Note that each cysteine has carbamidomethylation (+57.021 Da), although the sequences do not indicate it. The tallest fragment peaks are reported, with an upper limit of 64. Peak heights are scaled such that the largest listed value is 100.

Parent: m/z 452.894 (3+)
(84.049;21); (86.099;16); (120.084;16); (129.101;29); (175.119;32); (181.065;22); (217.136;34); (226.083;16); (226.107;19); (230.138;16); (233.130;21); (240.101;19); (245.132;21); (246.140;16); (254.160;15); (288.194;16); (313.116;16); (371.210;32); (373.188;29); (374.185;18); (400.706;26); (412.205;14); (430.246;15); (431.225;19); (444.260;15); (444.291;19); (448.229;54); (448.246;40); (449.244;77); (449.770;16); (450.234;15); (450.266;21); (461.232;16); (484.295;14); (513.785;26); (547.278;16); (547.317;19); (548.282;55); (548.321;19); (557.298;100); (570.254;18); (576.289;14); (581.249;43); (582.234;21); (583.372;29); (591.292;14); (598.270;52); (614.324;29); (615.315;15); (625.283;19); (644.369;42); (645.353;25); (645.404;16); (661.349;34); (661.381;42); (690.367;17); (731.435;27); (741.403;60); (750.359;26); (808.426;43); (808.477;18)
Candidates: {"ENSERPPVCLR": "99%"}
Modifications: only the fixed ones
Molecular formula: C55H93N19O19S
Explained intensity: 34%
Bonds covered: 7 of 10
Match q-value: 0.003
From protein: Bromodomain-containing protein 1 (BRD1, O95696)
Protein's organism: Homo sapiens
Measured neutral mass: 1355.660 Da
Interpreted peaks: 175.119 -> y1 +R, 448.229 -> y3 +CL, 644.369 -> y5 +PV, 741.403 -> y6 +P, 371.210 -> y6++, 513.785 -> y8++ +ER, 557.298 -> y9++ +S, 614.324 -> y10++ +N, 548.282 -> y9-H2O++, 226.083 -> b2-H2O, 313.116 -> b3-H2O, 598.270 -> b5-H2O, 373.188 -> internal SER, 86.099 -> Imm-L/I

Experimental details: Sample source (organism): Homo sapiens. Peptides were generated by digestion with trypsin. Data were collected on TripleTOF 5600.